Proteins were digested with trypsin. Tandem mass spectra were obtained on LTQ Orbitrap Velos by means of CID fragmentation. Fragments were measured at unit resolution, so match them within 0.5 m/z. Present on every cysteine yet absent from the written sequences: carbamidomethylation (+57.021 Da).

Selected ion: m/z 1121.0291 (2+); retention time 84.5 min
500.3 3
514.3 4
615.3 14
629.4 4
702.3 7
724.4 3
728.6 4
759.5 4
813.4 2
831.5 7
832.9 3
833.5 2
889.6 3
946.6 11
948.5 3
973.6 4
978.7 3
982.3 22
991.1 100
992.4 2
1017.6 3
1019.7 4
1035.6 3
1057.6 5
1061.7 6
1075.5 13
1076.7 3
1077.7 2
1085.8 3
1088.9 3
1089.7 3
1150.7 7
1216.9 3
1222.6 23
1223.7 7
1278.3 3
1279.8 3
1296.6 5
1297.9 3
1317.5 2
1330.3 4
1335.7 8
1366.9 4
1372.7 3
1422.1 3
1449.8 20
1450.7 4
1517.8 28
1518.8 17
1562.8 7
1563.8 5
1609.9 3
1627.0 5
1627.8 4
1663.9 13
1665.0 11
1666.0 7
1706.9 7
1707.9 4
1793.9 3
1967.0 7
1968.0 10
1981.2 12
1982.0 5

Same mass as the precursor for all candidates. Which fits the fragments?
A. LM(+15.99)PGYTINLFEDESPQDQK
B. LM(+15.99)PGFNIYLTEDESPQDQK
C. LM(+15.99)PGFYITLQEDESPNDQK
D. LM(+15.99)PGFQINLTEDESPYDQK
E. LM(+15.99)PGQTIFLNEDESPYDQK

Candidate A: LM(+15.99)PGYTINLFEDESPQDQK. b and y ions that find a matching peak: 16 for A, 9 for B, 5 for C, 3 for D and 4 for E.

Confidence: probable
What each peak is: 615.3 y5, 702.3 y6 +S, 831.5 y7 +E, 946.6 y8 +D, 1075.5 y9 +E, 1222.6 y10 +F, 1335.7 y11 +L, 1449.8 y12 +N, 1562.8 y13 +I, 1663.9 y14 +T, 1981.2 y17 +PGY, 991.1 y17^2, 1019.7 b9, 1967.0 b17, 500.3 y4-18, 813.4 y7-18, 1057.6 y9-18, 982.3 y17-18^2, 889.6 b8-17, 1609.9 b14-17, 1706.9 b15-17, 1076.7 y9 M+1, 1223.7 y10 M+1, 1450.7 y12 M+1, 1563.8 y13 M+1, 1665.0 y14 M+1, 1707.9 b15-17 M+1, 1968.0 b17 M+1, 1982.0 y17 M+1